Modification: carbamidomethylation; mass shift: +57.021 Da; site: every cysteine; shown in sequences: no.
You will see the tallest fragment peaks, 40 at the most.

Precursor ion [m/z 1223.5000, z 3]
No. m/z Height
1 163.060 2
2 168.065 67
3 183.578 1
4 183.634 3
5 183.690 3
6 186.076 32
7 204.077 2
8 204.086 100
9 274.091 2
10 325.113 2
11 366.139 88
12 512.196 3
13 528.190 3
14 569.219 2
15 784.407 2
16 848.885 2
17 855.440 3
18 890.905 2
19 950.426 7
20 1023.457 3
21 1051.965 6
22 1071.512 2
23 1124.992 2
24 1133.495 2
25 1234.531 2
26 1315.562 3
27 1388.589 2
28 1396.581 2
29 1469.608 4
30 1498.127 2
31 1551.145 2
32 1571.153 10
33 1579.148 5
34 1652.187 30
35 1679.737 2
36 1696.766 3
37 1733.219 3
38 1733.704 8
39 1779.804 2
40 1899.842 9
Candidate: unassigned

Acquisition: Proteolysis: trypsin. Ions fragmented via HCD.